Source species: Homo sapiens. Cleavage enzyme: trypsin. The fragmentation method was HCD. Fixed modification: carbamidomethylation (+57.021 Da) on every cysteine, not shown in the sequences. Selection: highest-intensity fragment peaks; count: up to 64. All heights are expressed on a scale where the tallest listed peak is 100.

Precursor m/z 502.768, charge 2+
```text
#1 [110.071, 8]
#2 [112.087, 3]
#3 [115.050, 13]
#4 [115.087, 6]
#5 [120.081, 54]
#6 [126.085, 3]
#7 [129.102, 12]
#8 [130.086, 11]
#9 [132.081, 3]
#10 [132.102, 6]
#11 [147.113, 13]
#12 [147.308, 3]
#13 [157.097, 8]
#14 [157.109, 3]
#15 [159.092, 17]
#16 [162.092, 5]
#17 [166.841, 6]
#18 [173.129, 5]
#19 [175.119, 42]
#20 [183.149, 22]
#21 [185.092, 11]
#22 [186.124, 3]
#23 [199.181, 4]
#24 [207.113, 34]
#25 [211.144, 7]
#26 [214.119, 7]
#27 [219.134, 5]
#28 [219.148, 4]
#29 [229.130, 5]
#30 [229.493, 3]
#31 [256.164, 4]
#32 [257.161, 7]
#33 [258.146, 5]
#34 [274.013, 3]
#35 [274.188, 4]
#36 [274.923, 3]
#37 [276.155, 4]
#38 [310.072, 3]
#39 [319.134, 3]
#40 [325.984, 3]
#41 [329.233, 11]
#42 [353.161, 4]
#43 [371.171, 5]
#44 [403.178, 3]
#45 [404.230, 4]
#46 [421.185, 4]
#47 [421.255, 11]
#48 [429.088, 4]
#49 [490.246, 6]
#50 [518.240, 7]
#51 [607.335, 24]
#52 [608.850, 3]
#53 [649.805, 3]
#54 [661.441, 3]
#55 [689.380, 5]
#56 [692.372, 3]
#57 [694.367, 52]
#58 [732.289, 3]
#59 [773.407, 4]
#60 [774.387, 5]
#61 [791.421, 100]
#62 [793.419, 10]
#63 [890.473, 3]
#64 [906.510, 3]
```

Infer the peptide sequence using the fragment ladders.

The neutral mass of the precursor (m/z 502.768, 2+) is 1003.521 Da.

y series, read from the C-terminus, starting from water plus a proton (19.018):
y1 175.119: +156.101 = R
y2 274.188: +99.069 = V
y3 421.255: +147.067 = F
y4 607.335: +186.080 = W
y5 694.367: +87.032 = S
y6 791.421: +97.054 = P
The last y ion falls 213.11 short of MH+, which corresponds to a gap that fits G + R, or N + V (order open)

b ions, from the N-terminus, starting at a proton (1.007):
b ion 115.050: +114.043 = a mass that would fit N, or G + G
b ion 214.119: +99.069 = V

Together the steps give [114.043 Da]VPSWFVR, with each open stretch written as its mass.

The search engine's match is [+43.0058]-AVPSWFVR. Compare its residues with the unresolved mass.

[+43.0058]-A accounts for the 114.043 gap (calc. 114.043).
Total: 1003.524 Da calculated, 1003.521 Da from the precursor.

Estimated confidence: confident
What each peak is: y6 791.421, imm(F) 120.081, y5 694.367, y1 175.119, y4 607.335, imm(W) 159.092, b1 115.050, int(PS) 185.092, y3 421.255, int(PS-CO) 157.097, b2 214.119, int(PSWF) 518.240, y2-NH3 257.161, int(PSW) 371.171, y6-NH3 774.387, y3-NH3 404.230, int(PSW-H2O) 353.161, y6-H2O 773.407, y2 274.188, int(SWF) 421.185, imm(R-NH3) 112.087, a2 186.124, int(SWF-H2O) 403.178, y1-H2O 157.109